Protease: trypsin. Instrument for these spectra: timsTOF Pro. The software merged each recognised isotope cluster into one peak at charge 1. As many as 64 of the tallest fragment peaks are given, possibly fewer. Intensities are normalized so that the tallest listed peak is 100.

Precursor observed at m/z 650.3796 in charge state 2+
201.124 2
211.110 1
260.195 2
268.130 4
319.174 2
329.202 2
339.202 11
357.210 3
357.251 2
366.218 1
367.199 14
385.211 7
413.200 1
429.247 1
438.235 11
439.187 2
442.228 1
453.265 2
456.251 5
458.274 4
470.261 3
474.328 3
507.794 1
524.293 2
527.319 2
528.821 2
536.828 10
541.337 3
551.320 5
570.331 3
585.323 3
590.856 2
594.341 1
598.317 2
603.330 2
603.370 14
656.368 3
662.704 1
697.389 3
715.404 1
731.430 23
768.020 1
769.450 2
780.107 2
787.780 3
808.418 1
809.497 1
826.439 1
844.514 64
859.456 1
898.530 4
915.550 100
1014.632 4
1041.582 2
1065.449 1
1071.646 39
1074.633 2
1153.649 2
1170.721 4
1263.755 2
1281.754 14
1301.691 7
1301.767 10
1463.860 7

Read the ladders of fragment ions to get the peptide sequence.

The uncharged mass of the precursor at m/z 650.3796 (2+) is 1298.745 Da.

y fragments, read from the C-terminus, starting with one water and one proton (19.018):
y2 260.195: +241.177 = a gap that may be K + L/I (this step gives no order)
y ion 474.328: +214.133 = a gap that may be L/I + T (this step gives no order)
y ion 603.370: +129.042 = E
y ion 731.430: +128.060 = Q
y ion 844.514: +113.084 = L/I
y ion 915.550: +71.036 = A
y ion 1014.632: +99.082 = V
y ion 1071.646: +57.014 = G
y ion 1170.721: +99.075 = V
MH+ minus the last y ion: 129.03 = E

b ions: N-terminus first, starting mass one proton (1.007):
b ion 385.211: +384.204 = residues left unassigned
b ion 456.251: +71.040 = A
b ion 697.389: +241.138 = a gap that may be L/I + Q (this step gives no order)
b ion 826.439: +129.050 = E
b ion 1153.649: +327.210 = residues left unassigned
Whole peptide (MH+, less water) minus the last b ion: 128.09 = K

b 1153.649 plus y 260.195 differs from the neutral mass plus two protons by 113.08 = L/I

Together the steps give EVGVALQE[214.133 Da]LK, with each open stretch written as its mass. Any L could be I.

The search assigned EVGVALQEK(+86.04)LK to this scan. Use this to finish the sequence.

The gap of 214.133 is K(+86.04), calculated 214.132.
The peptide's calculated mass is 1298.745 Da.

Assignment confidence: 0.90
Marked peaks:
- a2, 201.124
- b2-H2O, 211.110
- y2, 260.195
- b3-H2O, 268.130
- y5-H2O++, 357.210
- y5++, 366.218
- b4-H2O, 367.199
- b4, 385.211
- b5-H2O, 438.235
- internal-ALQE, 442.228
- b5, 456.251
- y7++, 458.274
- y3, 474.328
- y9-H2O++, 527.319
- b6-H2O, 551.320
- internal-LQEK(+86.04), 585.323
- y4, 603.370
- b7, 697.389
- y5, 731.430
- b8-H2O, 808.418
- b8, 826.439
- y6, 844.514
- y7-NH3, 898.530
- y7, 915.550
- y8, 1014.632
- y9, 1071.646
- b10, 1153.649
- y10, 1170.721